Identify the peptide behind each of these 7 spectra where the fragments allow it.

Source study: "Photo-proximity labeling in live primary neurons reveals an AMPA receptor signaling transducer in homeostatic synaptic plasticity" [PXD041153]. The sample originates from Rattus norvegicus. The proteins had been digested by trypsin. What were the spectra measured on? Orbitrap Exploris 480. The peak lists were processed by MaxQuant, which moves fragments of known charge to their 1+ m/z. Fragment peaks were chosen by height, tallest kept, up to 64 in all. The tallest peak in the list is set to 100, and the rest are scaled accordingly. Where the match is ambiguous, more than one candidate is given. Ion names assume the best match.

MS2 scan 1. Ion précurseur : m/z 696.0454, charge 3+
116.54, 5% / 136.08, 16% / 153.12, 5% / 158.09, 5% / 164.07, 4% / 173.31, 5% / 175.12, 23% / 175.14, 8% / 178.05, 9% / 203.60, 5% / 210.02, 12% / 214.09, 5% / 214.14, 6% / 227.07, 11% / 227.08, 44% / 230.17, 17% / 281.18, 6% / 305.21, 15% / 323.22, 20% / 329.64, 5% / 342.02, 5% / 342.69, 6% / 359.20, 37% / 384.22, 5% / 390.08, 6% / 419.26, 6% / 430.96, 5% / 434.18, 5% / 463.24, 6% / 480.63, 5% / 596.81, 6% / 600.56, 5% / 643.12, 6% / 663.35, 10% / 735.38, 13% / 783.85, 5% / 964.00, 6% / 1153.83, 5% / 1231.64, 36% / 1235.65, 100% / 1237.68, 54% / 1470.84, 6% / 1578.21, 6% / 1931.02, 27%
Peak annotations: nothing assigned
First choice: not identified

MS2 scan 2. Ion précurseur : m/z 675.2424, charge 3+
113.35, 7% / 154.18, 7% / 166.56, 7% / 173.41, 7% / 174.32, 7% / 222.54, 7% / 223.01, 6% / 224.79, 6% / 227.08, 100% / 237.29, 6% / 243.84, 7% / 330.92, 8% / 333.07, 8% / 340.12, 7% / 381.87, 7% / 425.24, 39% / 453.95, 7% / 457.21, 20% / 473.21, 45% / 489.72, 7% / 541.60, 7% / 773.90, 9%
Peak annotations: nothing assigned
First choice: not identified

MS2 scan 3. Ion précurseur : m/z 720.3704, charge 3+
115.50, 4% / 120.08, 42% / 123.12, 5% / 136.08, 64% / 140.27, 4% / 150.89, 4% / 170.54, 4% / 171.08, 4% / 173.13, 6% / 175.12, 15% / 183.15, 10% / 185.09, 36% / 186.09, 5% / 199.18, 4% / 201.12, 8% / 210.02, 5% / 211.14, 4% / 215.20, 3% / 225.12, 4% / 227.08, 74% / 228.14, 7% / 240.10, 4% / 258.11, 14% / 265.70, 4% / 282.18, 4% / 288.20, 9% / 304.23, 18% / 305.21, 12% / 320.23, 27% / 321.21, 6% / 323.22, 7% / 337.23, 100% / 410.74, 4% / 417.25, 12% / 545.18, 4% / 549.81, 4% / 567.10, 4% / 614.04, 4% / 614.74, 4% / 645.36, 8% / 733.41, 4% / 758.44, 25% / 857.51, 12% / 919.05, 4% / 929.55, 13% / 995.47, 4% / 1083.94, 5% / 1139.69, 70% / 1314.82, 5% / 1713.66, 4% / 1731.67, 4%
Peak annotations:
175.12 y(1)
288.20 y(2)
417.25 y(3)
645.36 y(5)
758.44 y(6)
857.51 y(7)
185.09 b(2)
228.14 a(3)
258.11 internal-AAD
282.18 internal-PIA
136.08 Y immonium
First choice: (+42.01)-AAADGDDSLYPIAVLIDELR (leaning)

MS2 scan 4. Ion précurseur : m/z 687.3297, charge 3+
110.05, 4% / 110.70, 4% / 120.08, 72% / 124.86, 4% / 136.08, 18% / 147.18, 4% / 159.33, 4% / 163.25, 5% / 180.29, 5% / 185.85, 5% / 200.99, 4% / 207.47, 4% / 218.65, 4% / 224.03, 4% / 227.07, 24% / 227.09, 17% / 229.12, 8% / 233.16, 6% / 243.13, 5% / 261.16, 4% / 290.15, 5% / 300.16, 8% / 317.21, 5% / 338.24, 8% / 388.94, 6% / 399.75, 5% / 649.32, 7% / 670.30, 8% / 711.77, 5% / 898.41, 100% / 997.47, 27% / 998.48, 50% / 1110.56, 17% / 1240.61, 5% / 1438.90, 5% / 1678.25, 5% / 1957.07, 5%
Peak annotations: nothing assigned
First choice: no confident match

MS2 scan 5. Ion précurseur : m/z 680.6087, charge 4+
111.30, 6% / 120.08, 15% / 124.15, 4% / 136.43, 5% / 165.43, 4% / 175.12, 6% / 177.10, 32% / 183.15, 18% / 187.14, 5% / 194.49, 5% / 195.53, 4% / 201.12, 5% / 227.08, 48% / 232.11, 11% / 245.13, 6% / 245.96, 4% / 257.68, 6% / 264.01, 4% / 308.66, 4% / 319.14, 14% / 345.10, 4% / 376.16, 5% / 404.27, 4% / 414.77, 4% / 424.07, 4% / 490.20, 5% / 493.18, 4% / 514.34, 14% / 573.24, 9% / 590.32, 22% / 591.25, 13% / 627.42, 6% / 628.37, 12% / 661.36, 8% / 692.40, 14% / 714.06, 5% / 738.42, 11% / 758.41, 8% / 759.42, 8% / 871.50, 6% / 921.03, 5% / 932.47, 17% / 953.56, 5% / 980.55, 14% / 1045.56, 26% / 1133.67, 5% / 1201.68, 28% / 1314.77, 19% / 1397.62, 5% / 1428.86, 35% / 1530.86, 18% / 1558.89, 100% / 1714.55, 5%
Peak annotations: nothing assigned
First choice: no confident match

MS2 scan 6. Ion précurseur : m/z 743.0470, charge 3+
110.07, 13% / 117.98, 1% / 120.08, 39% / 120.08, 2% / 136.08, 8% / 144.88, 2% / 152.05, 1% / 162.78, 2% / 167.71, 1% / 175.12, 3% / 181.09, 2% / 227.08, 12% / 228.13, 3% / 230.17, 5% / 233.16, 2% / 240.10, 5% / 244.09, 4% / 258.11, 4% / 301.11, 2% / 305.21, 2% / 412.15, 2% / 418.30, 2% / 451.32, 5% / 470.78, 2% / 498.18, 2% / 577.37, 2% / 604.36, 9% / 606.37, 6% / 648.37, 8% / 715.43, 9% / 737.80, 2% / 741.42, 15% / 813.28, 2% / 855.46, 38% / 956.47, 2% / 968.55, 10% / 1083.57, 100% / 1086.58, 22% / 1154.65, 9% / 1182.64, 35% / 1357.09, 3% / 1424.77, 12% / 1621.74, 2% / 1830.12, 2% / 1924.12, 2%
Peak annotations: nothing assigned
First choice: unassigned

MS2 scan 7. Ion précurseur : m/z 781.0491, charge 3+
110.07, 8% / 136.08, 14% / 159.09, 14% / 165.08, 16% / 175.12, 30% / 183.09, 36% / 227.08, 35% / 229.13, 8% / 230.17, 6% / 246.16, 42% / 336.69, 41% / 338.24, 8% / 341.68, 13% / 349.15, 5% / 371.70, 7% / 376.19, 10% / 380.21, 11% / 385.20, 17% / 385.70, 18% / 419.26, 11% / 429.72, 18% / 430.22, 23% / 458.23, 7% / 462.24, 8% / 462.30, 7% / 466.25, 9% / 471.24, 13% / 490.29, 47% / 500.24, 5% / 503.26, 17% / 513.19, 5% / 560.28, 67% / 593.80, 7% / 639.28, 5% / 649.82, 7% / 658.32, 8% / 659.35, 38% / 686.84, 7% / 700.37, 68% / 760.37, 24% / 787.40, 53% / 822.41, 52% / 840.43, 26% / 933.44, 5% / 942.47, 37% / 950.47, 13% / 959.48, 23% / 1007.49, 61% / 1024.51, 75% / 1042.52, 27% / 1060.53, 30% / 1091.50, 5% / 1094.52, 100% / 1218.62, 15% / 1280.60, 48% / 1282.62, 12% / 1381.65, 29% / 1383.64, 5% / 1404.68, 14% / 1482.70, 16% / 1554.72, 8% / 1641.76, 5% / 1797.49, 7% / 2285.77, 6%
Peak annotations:
175.12 y(1)
246.16 y(2)
760.37 y(15)²⁺
822.41 b(5)
229.13 y(2)-NH3
429.72 y(8)-H2O²⁺
593.80 y(12)-H2O²⁺
686.84 y(14)-H2O²⁺
933.44 b(6)-H2O
First choice: (+304.21)-M(+15.99)PAMAEVSAGAESVAGC(+57.02)RAR (tentative); else (+304.21)-MPAM(+15.99)AEVSAGAESVAGC(+57.02)RAR (doubtful)
Same sequence; the site is what is uncertain.